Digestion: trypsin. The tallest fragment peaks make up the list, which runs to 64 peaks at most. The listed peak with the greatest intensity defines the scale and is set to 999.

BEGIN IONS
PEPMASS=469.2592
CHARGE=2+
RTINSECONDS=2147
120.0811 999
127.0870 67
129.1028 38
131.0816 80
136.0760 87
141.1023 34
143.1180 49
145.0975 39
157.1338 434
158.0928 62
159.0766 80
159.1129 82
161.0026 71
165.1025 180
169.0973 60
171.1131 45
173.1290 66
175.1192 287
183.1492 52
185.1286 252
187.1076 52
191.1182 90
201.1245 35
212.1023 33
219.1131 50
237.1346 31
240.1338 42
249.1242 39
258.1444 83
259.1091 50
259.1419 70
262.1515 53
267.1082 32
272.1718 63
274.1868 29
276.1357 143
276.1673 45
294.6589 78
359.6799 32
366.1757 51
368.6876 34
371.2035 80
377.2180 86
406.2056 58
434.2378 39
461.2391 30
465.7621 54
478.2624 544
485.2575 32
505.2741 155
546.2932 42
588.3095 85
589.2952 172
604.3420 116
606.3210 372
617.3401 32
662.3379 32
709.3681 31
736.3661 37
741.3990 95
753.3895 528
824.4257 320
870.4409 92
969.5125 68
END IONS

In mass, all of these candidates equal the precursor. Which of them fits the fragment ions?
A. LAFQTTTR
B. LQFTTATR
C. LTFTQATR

A, that is, LAFQTTTR.

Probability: 99%
Interpreted peaks:
| m/z | ion |
|---|---|
| 120.08 | imm(F) |
| 157.13 | a(2) |
| 158.09 | y(1)-NH3 |
| 175.12 | y(1) |
| 185.13 | b(2) |
| 191.12 | int. AF-CO |
| 219.11 | int. AF |
| 259.14 | y(2)-NH3 |
| 276.14 | int. FQ |
| 276.17 | y(2) |
| 294.66 | y(5)-H2O++ |
| 368.69 | y(6)-NH3++ |
| 377.22 | y(3) |
| 461.24 | y(4)-NH3 |
| 478.26 | y(4) |
| 588.31 | y(5)-H2O |
| 589.30 | y(5)-NH3 |
| 606.32 | y(5) |
| 736.37 | y(6)-NH3 |
| 753.39 | y(6) |
| 824.43 | y(7) |